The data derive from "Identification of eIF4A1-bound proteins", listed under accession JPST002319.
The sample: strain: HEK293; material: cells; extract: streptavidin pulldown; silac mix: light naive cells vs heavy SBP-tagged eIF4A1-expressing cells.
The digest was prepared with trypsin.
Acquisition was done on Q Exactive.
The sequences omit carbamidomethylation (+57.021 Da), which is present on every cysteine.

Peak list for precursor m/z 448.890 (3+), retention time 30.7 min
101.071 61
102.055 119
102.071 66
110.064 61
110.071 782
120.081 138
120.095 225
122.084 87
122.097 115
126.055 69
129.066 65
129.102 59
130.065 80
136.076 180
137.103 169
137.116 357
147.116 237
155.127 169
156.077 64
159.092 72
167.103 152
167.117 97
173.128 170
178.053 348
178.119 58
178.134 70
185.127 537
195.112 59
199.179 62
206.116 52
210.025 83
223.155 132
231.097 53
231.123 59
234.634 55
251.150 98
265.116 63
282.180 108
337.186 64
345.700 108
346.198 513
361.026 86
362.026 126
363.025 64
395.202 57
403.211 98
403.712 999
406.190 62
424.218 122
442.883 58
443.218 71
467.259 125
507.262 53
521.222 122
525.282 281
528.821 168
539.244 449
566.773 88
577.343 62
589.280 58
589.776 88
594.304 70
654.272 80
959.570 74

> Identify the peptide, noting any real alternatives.
R(+10.01)GAEDDR(+10.01)GPWR(+10.01)
Probability: 0.99

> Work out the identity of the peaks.
102.055 is E immonium; 159.092 is W immonium; 167.117 is y1-H2O+; 185.127 is y1+; 234.634 is y3++; 346.198 is y5++; 395.202 is y6-NH3++; 403.712 is y6++; 424.218 is b4+; 442.883 is parent-H2O+++; 443.218 is parent-NH3+++; 525.282 is y4+; 539.244 is b5+; 589.776 is y10++; 654.272 is b6+

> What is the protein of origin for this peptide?
Eukaryotic translation initiation factor 3 subunit A (EIF3A, Q14152), residues 1131 to 1141.

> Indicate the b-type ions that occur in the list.
b4, b5 and b6.

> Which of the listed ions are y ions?
y1, y3, y4, y5, y6 and y10.

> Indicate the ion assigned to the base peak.
m/z 403.712 is due to y6++, that is, the last 6 residues (DRGPWR), charge 2+.